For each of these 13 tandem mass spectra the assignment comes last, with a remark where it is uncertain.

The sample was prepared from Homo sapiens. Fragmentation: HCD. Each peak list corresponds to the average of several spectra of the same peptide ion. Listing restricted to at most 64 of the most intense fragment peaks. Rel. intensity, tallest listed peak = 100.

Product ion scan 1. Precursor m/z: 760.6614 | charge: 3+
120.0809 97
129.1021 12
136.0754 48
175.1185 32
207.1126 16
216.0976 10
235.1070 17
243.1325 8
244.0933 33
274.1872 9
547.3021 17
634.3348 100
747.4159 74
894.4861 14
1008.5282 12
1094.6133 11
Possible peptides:
- YANEDGDMDFNNFISC[Carbamidomethyl]LVR - 90%
Calculated mass: 2278.9623 Da
Share of listed intensity explained: 94%
Matched peaks: 175.1185 (y1 +R); 274.1872 (y2 +V); 547.3021 (y4 +C[Carbamidomethyl]L); 634.3348 (y5 +S); 747.4159 (y6 +I); 894.4861 (y7 +F); 1008.5282 (y8 +N); 235.1070 (b2 +YA); 207.1126 (a2); 216.0976 (int NE-CO); 244.0933 (int NE); 120.0809 (imm. F); 136.0754 (imm. Y)

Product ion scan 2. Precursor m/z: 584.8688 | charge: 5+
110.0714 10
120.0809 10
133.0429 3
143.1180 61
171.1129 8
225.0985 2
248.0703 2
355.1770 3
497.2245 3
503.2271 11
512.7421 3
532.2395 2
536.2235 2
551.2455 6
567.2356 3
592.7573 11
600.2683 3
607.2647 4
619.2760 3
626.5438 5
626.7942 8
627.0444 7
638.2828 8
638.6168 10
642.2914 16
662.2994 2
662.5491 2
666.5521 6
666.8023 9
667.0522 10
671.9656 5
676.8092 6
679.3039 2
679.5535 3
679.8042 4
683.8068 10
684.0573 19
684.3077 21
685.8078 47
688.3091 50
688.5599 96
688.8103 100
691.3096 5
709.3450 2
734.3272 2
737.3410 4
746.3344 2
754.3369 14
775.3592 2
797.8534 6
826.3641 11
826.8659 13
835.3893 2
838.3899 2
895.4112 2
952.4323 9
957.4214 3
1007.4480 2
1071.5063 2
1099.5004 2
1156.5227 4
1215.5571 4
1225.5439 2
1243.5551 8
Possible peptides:
- GISC[Carbamidomethyl]YRGLTGGFGSHSVC[Carbamidomethyl]GGFRAGSC[Carbamidomethyl]GR - 99%
Calculated mass: 2919.3075 Da
Share of listed intensity explained: 43%
Matched peaks: 536.2235 (y5); 607.2647 (y6 +A); 512.7421 (y10²⁺); 592.7573 (y11²⁺ +C[Carbamidomethyl]); 642.2914 (y12²⁺ +V); 685.8078 (y13²⁺ +S); 754.3369 (y14²⁺ +H); 503.2271 (y14³⁺); 797.8534 (y15²⁺ +S); 532.2395 (y15³⁺); 826.3641 (y16²⁺ +G); 551.2455 (y16³⁺); 600.2683 (y17³⁺ +F); 619.2760 (y18³⁺ +G); 638.2828 (y19³⁺ +G); 1007.4480 (y20²⁺ +T); 671.9656 (y20³⁺); 171.1129 (b2 +GI); 737.3410 (b6); 746.3344 (y7-NH3); 676.8092 (y13-H2O²⁺); 1243.5551 (y24-NH3²⁺); 626.7942 (b12-NH3²⁺); 143.1180 (a2); 709.3450 (a6); 567.2356 (int SC[Carbamidomethyl]YR); 110.0714 (imm. H); 120.0809 (imm. F); 133.0429 (imm. C(cam)); 638.6168 (y19³⁺ 13C); 826.8659 (y16²⁺ 13C)

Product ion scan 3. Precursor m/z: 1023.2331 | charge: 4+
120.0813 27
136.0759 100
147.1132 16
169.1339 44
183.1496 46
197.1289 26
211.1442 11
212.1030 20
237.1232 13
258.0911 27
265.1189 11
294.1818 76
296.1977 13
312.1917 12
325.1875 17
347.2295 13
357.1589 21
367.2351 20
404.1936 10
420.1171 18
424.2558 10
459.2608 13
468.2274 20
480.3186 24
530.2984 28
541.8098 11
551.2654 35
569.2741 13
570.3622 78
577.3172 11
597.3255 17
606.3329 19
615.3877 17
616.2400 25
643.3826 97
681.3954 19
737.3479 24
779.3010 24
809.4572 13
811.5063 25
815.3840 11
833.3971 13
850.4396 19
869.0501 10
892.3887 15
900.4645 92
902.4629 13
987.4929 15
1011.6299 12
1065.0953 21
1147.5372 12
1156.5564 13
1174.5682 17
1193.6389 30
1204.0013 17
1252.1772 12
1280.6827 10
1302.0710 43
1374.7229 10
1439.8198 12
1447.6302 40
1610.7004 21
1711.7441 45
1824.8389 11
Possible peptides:
- YPVVAIPC[Carbamidomethyl]PITYLPVC[Carbamidomethyl]GSDYITYGNEC[Carbamidomethyl]HLC[Carbamidomethyl]TESLK - 99%
Calculated mass: 4088.9032 Da
Share of listed intensity explained: 70%
Matched peaks: 147.1132 (y1 +K); 347.2295 (y3 +SL); 577.3172 (y5 +TE); 737.3479 (y6 +C[Carbamidomethyl]); 850.4396 (y7 +L); 987.4929 (y8 +H); 1147.5372 (y9 +C[Carbamidomethyl]); 1447.6302 (y12 +GNE); 1610.7004 (y13 +Y); 1711.7441 (y14 +T); 1824.8389 (y15 +I); 1204.0013 (y20²⁺); 1302.0710 (y22²⁺ +PV); 459.2608 (b4); 530.2984 (b5 +A); 643.3826 (b6 +I); 900.4645 (b8 +PC[Carbamidomethyl]); 1374.7229 (b12); 833.3971 (y7-NH3); 1193.6389 (b11-H2O); 615.3877 (a6); 169.1339 (int PV-CO); 183.1496 (int IP-CO); 197.1289 (int PV); 211.1442 (int IP); 237.1232 (int TY-CO); 258.0911 (int PC[Carbamidomethyl]); 265.1189 (int TY); 294.1818 (int PIT-H2O); 296.1977 (int PVV); 312.1917 (int PIT); 357.1589 (int PVC[Carbamidomethyl]); 367.2351 (int PVVA); 420.1171 (int C[Carbamidomethyl]GSD); 468.2274 (int IPC[Carbamidomethyl]P); 480.3186 (int PVVAI); 569.2741 (int PC[Carbamidomethyl]PIT); 616.2400 (int PVC[Carbamidomethyl]GSD); 136.0759 (imm. Y)

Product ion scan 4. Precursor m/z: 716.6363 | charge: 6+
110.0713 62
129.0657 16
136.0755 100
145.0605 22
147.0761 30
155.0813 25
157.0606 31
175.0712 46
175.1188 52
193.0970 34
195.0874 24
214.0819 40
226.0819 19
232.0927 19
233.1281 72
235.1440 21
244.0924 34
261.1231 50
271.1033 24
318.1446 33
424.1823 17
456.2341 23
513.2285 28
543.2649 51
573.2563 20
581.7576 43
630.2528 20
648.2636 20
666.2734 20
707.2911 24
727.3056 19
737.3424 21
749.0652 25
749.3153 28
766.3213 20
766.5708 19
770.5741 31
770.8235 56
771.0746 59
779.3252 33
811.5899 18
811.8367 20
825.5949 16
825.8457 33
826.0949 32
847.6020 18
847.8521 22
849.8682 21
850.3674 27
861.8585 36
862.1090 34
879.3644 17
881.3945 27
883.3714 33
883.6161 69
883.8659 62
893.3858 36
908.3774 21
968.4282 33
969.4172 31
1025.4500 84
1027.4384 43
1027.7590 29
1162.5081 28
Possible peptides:
- SSSSGPYVSGSGYSSGFGHHESSSGHSSGYTQHGSGSGHSSGHR - 90%
Calculated mass: 4293.7742 Da
Share of listed intensity explained: 44%
Matched peaks: 175.1188 (y1 +R); 456.2341 (y4 +SGH); 543.2649 (y5 +S); 737.3424 (y7 +GH); 881.3945 (y9 +GS); 968.4282 (y10 +S); 1025.4500 (y11 +G); 513.2285 (y11²⁺); 1162.5081 (y12 +H); 581.7576 (y12²⁺); 849.8682 (y17²⁺); 893.3858 (y18²⁺ +S); 175.0712 (b2 +SS); 666.2734 (b7); 157.0606 (b2-H2O); 244.0924 (b3-H2O); 648.2636 (b7-H2O); 147.0761 (a2); 214.0819 (int SSG-H2O); 232.0927 (int SSG); 318.1446 (int GPY); 110.0713 (imm. H); 136.0755 (imm. Y); 850.3674 (y17²⁺ 13C); 969.4172 (y10 13C)

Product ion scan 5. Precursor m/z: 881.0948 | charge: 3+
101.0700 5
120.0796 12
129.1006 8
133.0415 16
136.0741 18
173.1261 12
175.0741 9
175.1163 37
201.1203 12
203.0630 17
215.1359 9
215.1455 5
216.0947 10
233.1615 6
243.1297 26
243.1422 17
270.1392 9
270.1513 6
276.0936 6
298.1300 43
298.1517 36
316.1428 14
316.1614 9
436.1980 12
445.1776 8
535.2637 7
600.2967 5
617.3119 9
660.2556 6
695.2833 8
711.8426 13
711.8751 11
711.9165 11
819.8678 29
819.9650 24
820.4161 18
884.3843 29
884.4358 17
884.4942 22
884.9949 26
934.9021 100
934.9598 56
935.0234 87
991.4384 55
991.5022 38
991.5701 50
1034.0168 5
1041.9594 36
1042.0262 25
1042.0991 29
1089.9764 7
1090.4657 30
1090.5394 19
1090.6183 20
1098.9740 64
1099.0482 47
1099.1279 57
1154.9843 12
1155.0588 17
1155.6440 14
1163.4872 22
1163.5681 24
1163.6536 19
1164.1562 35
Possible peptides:
- DSLENTLTESEARYSSQLSQVQR - 99%
Calculated mass: 2640.2627 Da
Share of listed intensity explained: 27%
Matched peaks: 175.1163 (y1 +R); 711.8751 (y12²⁺); 884.4358 (y15²⁺ +ESE); 934.9598 (y16²⁺ +T); 991.5022 (y17²⁺ +L); 1042.0262 (y18²⁺ +T); 1099.0482 (y19²⁺ +N); 1163.5681 (y20²⁺ +E); 203.0630 (b2 +DS); 316.1428 (b3 +L); 1090.4657 (b10); 600.2967 (y5-NH3); 1090.5394 (y19-NH3²⁺); 1155.0588 (y20-NH3²⁺); 175.0741 (a2); 101.0700 (imm. Q); 136.0741 (imm. Y)

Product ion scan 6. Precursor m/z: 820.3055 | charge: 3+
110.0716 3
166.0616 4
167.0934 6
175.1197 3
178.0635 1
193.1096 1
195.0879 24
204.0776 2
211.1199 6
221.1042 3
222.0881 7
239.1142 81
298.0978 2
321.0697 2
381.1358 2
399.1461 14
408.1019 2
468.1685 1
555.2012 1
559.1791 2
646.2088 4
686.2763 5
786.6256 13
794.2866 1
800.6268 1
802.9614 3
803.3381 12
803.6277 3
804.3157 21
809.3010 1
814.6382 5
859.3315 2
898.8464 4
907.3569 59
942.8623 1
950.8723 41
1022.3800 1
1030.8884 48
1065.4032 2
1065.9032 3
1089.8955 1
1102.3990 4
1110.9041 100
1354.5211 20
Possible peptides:
- THC[Carbamidomethyl]C[Carbamidomethyl]SPGC[Carbamidomethyl]QPTC[Carbamidomethyl]C[Carbamidomethyl]RTTC[Carbamidomethyl]C[Carbamidomethyl]R - 90%
Calculated mass: 2457.8946 Da
Share of listed intensity explained: 81%
Matched peaks: 175.1197 (y1 +R); 686.2763 (y10²⁺); 907.3569 (y14²⁺); 950.8723 (y15²⁺ +S); 1030.8884 (y16²⁺ +C[Carbamidomethyl]); 1110.9041 (y17²⁺ +C[Carbamidomethyl]); 786.6256 (y18³⁺ +H); 239.1142 (b2 +TH); 399.1461 (b3 +C[Carbamidomethyl]); 559.1791 (b4 +C[Carbamidomethyl]); 646.2088 (b5 +S); 1354.5211 (y10-NH3); 898.8464 (y14-NH3²⁺); 1022.3800 (y16-NH3²⁺); 1102.3990 (y17-NH3²⁺); 221.1042 (b2-H2O); 381.1358 (b3-H2O); 211.1199 (a2); 814.6382 (precursor-NH3³⁺); 298.0978 (int HC[Carbamidomethyl]); 321.0697 (int C[Carbamidomethyl]C[Carbamidomethyl]); 408.1019 (int C[Carbamidomethyl]C[Carbamidomethyl]S); 110.0716 (imm. H)

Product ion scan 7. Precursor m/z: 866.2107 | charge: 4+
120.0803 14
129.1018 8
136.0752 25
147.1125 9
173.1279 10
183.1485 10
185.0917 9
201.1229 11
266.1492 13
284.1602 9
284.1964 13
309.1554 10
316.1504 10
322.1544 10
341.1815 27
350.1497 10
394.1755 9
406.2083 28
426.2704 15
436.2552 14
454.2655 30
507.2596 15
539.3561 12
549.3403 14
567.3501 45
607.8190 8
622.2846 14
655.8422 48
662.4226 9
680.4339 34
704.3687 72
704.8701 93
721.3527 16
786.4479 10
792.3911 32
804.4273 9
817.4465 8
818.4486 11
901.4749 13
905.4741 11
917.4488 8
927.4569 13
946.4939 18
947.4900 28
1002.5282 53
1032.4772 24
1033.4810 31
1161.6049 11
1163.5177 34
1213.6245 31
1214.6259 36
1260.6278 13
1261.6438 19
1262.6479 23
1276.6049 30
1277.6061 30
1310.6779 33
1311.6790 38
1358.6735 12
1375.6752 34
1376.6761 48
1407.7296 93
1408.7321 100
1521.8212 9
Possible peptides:
- WYVTGPGGVDMLVPSVGLIIPPPNPLAVDLSC[Carbamidomethyl]K - 98%
Calculated mass: 3460.8139 Da
Share of listed intensity explained: 79%
Matched peaks: 147.1125 (y1 +K); 394.1755 (y3 +SC[Carbamidomethyl]); 507.2596 (y4 +L); 622.2846 (y5 +D); 721.3527 (y6 +V); 792.3911 (y7 +A); 905.4741 (y8 +L); 1002.5282 (y9 +P); 1213.6245 (y11 +PN); 1310.6779 (y12 +P); 655.8422 (y12²⁺); 1407.7296 (y13 +P); 704.3687 (y13²⁺); 817.4465 (y15²⁺ +II); 350.1497 (b2 +WY); 917.4488 (b9); 1032.4772 (b10 +D); 1163.5177 (b11 +M); 1276.6049 (b12 +L); 1375.6752 (b13 +V); 129.1018 (y1-H2O); 322.1544 (a2); 173.1279 (int VT-CO); 185.0917 (int PS); 201.1229 (int VT); 266.1492 (int VPS-H2O); 284.1602 (int VPS); 284.1964 (int GLI); 309.1554 (int PPN); 316.1504 (int DLS); 341.1815 (int PSVG); 406.2083 (int PPPN); 454.2655 (int PSVGL); 567.3501 (int PSVGLI); 136.0752 (imm. Y); 704.8701 (y13²⁺ 13C); 1033.4810 (b10 13C); 1214.6259 (y11 13C); 1277.6061 (b12 13C); 1311.6790 (y12 13C); 1376.6761 (b13 13C); 1408.7321 (y13 13C)

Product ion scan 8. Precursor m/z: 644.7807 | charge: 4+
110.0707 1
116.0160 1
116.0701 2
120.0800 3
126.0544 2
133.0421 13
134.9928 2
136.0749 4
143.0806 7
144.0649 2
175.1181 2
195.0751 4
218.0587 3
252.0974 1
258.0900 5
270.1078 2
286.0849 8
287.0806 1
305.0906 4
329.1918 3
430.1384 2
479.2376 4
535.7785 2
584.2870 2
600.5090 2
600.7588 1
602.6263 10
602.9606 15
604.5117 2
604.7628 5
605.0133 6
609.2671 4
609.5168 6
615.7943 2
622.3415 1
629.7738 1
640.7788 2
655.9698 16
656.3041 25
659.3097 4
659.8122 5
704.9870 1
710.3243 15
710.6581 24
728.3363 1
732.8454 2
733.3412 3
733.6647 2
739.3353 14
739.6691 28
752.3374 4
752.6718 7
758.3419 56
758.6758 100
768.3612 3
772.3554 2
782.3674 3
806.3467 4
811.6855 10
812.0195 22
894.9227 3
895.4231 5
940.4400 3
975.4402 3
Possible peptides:
- [Acetyl]-TC[Carbamidomethyl]GSYC[Carbamidomethyl]GGRAFSC[Carbamidomethyl]ISAC[Carbamidomethyl]GPRPGR - 99%
Calculated mass: 2575.0937 Da
Share of listed intensity explained: 83%
Matched peaks: 175.1181 (y1 +R); 329.1918 (y3 +PG); 479.2376 (y9²⁺); 535.7785 (y10²⁺ +I); 615.7943 (y11²⁺ +C[Carbamidomethyl]); 659.3097 (y12²⁺ +S); 732.8454 (y13²⁺ +F); 768.3612 (y14²⁺ +A); 602.6263 (y17³⁺ +GGR); 655.9698 (y18³⁺ +C[Carbamidomethyl]); 710.3243 (y19³⁺ +Y); 739.3353 (y20³⁺ +S); 758.3419 (y21³⁺ +G); 811.6855 (y22³⁺ +C[Carbamidomethyl]); 144.0649 (b1 +[Acetyl]-T); 622.3415 (y6-NH3); 782.3674 (y7-NH3); 940.4400 (y9-NH3); 894.9227 (y17-NH3²⁺); 286.0849 (b2-H2O); 430.1384 (b4-H2O); 116.0701 (a1); 287.0806 (int C[Carbamidomethyl]GS-H2O); 305.0906 (int C[Carbamidomethyl]GS); 120.0800 (imm. F); 133.0421 (imm. C(cam)); 136.0749 (imm. Y); 602.9606 (y17³⁺ 13C); 656.3041 (y18³⁺ 13C); 659.8122 (y12²⁺ 13C); 710.6581 (y19³⁺ 13C); 733.3412 (y13²⁺ 13C); 739.6691 (y20³⁺ 13C); 758.6758 (y21³⁺ 13C); 812.0195 (y22³⁺ 13C); 895.4231 (y17-NH3²⁺ 13C)

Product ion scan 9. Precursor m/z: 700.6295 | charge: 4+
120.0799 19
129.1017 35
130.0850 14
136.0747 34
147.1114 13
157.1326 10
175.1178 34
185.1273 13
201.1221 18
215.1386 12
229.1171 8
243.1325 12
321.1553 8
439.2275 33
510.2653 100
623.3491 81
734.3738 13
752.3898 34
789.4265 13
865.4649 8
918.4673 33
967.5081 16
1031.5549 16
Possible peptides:
- M[Oxidation]LREYQELLSVKLSLDIEIATYR - 90%
Calculated mass: 2798.4888 Da
Share of listed intensity explained: 72%
Matched peaks: 175.1178 (y1 +R); 439.2275 (y3 +TY); 510.2653 (y4 +A); 623.3491 (y5 +I); 752.3898 (y6 +E); 865.4649 (y7 +I); 321.1553 (y2-NH3); 734.3738 (y6-H2O); 157.1326 (int IA-CO); 185.1273 (int IA); 201.1221 (int LS); 215.1386 (int EL-CO); 229.1171 (int LD); 243.1325 (int EL); 136.0747 (imm. Y)

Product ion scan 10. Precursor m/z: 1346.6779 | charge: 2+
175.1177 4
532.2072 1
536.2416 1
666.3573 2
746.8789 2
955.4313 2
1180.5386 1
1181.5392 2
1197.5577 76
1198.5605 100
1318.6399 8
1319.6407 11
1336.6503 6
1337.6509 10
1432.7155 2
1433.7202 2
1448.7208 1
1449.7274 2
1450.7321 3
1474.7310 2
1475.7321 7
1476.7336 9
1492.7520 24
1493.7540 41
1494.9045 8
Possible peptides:
- VQENQMDKARRHPQGAWKELDR - 60%
Matched peaks: 175.1177 (y1 +R); 1336.6503 (y11); 1492.7520 (y12 +R); 746.8789 (y12²⁺); 1318.6399 (y11-H2O); 1319.6407 (y11-NH3); 1474.7310 (y12-H2O); 1337.6509 (precursor-H2O²⁺); 1493.7540 (y12 13C)

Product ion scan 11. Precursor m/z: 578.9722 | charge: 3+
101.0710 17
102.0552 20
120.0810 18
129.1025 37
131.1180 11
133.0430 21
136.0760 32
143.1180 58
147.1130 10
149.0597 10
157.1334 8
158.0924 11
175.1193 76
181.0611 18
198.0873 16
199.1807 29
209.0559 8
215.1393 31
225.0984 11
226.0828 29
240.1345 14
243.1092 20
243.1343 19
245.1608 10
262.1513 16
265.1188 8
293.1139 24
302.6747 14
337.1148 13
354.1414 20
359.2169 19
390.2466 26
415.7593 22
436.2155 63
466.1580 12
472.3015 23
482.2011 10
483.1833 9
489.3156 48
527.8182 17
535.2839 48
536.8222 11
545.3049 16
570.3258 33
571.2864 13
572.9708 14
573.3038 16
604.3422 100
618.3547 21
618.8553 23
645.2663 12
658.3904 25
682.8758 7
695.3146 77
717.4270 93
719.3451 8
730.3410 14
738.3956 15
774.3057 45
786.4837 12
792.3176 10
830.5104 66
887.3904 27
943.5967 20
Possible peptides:
- QNQEYEILLDVKSR - 99%
Calculated mass: 1733.8948 Da
Share of listed intensity explained: 63%
Matched peaks: 175.1193 (y1 +R); 262.1513 (y2 +S); 390.2466 (y3 +K); 489.3156 (y4 +V); 245.1608 (y4²⁺); 604.3422 (y5 +D); 302.6747 (y5²⁺); 717.4270 (y6 +L); 359.2169 (y6²⁺); 830.5104 (y7 +L); 415.7593 (y7²⁺); 943.5967 (y8 +I); 472.3015 (y8²⁺); 536.8222 (y9²⁺ +E); 618.3547 (y10²⁺ +Y); 682.8758 (y11²⁺ +E); 243.1092 (b2 +QN); 792.3176 (b6); 158.0924 (y1-NH3); 527.8182 (y9-H2O²⁺); 738.3956 (y12-NH3²⁺); 225.0984 (b2-H2O); 226.0828 (b2-NH3); 354.1414 (b3-NH3); 482.2011 (b4-H2O); 483.1833 (b4-NH3); 645.2663 (b5-H2O); 774.3057 (b6-H2O); 887.3904 (b7-H2O); 101.0710 (a1); 572.9708 (precursor-H2O³⁺); 573.3038 (precursor-NH3³⁺); 215.1393 (int EI-CO); 243.1343 (int EI); 265.1188 (int EY-CO); 293.1139 (int EY); 102.0552 (imm. E); 136.0760 (imm. Y); 618.8553 (y10²⁺ 13C)

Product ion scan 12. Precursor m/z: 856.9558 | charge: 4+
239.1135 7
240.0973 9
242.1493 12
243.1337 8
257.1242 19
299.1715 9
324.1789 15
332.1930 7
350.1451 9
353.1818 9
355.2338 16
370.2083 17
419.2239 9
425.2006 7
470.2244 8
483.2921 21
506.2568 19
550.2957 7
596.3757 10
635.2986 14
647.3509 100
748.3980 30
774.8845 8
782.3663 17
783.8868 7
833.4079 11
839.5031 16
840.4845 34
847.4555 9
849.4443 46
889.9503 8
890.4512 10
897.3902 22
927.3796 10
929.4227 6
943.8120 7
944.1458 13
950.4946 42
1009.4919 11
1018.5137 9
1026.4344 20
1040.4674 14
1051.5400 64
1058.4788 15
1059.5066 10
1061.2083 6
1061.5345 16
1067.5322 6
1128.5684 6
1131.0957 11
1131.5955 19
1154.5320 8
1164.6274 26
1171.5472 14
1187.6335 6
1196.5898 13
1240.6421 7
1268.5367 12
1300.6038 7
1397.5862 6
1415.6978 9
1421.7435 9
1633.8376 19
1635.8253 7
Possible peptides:
- ILQQIPDHPKHFSIHPDTGVITTTTPFLDR - 90%
Calculated mass: 3423.7939 Da
Share of listed intensity explained: 54%
Matched peaks: 550.2957 (y4); 647.3509 (y5 +P); 324.1789 (y5²⁺); 748.3980 (y6 +T); 849.4443 (y7 +T); 950.4946 (y8 +T); 1051.5400 (y9 +T); 1164.6274 (y10 +I); 1633.8376 (y15); 1240.6421 (y22²⁺); 943.8120 (y25³⁺ +PDH); 355.2338 (b3 +ILQ); 483.2921 (b4 +Q); 596.3757 (b5 +I); 1131.0957 (b20²⁺); 1187.6335 (b21²⁺ +I); 242.1493 (int LQ); 257.1242 (int QQ); 350.1451 (int PDH); 370.2083 (int LQQ); 470.2244 (int PDTGV); 944.1458 (y25³⁺ 13C); 1131.5955 (b20²⁺ 13C)

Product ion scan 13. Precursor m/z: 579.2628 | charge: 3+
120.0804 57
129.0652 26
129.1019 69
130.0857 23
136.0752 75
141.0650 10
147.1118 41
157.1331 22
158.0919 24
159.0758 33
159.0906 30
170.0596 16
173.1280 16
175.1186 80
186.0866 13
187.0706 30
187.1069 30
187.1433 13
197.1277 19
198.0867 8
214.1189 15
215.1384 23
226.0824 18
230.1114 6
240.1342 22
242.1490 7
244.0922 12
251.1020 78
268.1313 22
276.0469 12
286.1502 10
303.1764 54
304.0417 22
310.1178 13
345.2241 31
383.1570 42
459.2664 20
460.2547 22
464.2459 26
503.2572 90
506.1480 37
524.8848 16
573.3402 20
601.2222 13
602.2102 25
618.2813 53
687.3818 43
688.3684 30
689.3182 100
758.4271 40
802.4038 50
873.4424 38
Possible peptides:
- QC[Carbamidomethyl]ANLEM[Oxidation]AIADAEQR - 99%
Calculated mass: 1734.7665 Da
Share of listed intensity explained: 30%
Matched peaks: 175.1186 (y1 +R); 303.1764 (y2 +Q); 503.2572 (y4 +AE); 618.2813 (y5 +D); 689.3182 (y6 +A); 802.4038 (y7 +I); 873.4424 (y8 +A); 158.0919 (y1-NH3); 286.1502 (y2-NH3)